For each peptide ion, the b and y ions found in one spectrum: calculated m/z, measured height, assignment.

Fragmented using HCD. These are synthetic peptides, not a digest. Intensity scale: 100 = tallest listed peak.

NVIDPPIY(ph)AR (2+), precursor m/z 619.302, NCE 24
175.119|1 (y1)
214.119|52 (b2)
246.156|1 (y2)
327.203|18 (b3)
398.691|48 (y6++)
442.230|17 (b4)
456.205|3 (y7++)
512.747|7 (y8++)
699.323|7 (y5)
796.375|100 (y6)
911.402|35 (y7)
1024.486|26 (y8)

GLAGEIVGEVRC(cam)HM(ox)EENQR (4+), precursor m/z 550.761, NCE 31
171.113|37 (b2)
175.119|4 (y1)
242.150|6 (b3)
299.171|1 (b4)
417.220|3 (y3)
520.893|6 (y12+++)
541.298|1 (b6)
546.263|6 (y4)
553.916|13 (y13+++)
591.610|11 (y14+++)
634.625|4 (y15+++)
638.269|4 (y9++)
653.632|12 (y16+++)
675.306|6 (y5)
677.311|14 (y17+++)
687.804|16 (y10++)
752.325|8 (y11++)
780.836|100 (y12++)
822.341|5 (y6)
830.370|69 (y13++)
886.912|18 (y14++)
951.433|3 (y15++)
979.944|3 (y16++)

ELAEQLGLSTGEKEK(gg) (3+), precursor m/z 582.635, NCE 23
243.134|24 (b2)
261.156|10 (y1)
314.171|4 (b3)
352.682|7 (y5++)
390.198|4 (y2)
403.206|22 (y6++)
443.214|4 (b4)
446.722|43 (y7++)
503.264|16 (y8++)
518.293|11 (y3)
531.775|85 (y9++)
588.317|76 (y10++)
647.336|13 (y4)
652.346|69 (y11++)
684.356|10 (b6)
704.357|59 (y5)
716.868|51 (y12++)
741.378|24 (b7)
743.375|10 (b14++)
752.386|100 (y13++)
805.405|33 (y6)
854.462|11 (b8)
892.437|49 (y7)
941.494|4 (b9)
1005.521|7 (y8)
1062.543|18 (y9)
1175.627|3 (y10)

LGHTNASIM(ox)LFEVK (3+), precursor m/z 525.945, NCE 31
147.113|28 (y1)
171.113|2 (b2)
246.181|46 (y2)
262.135|2 (b5++)
297.653|2 (b6++)
308.172|11 (b3)
341.169|12 (b7++)
375.224|21 (y3)
391.709|13 (y6++)
397.711|5 (b8++)
409.219|7 (b4)
448.252|22 (y7++)
471.229|11 (b9++)
522.292|68 (y4)
527.286|2 (y9++)
527.771|2 (b10++)
594.299|35 (b6)
635.376|93 (y5)
681.331|76 (b7)
782.412|100 (y6)
794.416|29 (b8)
895.496|20 (y7)
941.451|13 (b9)
982.528|5 (y8)
1054.535|4 (b10)